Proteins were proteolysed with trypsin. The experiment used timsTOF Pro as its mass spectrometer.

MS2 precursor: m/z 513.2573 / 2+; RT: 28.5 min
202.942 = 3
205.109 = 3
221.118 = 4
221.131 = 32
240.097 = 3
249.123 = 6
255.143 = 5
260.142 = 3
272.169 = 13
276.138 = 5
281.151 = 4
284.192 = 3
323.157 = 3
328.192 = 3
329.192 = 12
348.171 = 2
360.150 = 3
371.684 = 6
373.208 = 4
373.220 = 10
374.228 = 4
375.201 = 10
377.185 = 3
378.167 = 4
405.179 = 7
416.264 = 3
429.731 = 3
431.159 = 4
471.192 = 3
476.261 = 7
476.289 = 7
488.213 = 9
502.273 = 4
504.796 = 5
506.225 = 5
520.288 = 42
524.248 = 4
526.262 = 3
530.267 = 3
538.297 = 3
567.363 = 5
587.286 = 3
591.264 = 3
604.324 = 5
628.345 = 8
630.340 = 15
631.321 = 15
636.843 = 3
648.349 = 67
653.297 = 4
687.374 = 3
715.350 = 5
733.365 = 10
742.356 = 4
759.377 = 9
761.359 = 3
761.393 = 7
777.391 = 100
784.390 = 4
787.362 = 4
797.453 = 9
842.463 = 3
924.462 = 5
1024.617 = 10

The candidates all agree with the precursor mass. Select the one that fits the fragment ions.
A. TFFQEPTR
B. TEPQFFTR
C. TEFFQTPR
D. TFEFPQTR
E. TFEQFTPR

E, which is TFEQFTPR. Series b and y, matched ions: 6 for A, 1 for B, 6 for C, 5 for D and 10 for E.

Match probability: 99%
Marked peaks:
| m/z | ion |
|---|---|
| 272.169 | y2 +PR |
| 373.220 | y3 +T |
| 520.288 | y4 +F |
| 648.349 | y5 +Q |
| 777.391 | y6 +E |
| 924.462 | y7 +F |
| 249.123 | b2 +TF |
| 378.167 | b3 +E |
| 506.225 | b4 +Q |
| 653.297 | b5 +F |
| 255.143 | y2-NH3 |
| 502.273 | y4-H2O |
| 630.340 | y5-H2O |
| 631.321 | y5-NH3 |
| 759.377 | y6-H2O |
| 488.213 | b4-H2O |
| 221.131 | a2 |
| 377.185 | internal QFT |
| 405.179 | internal FEQ |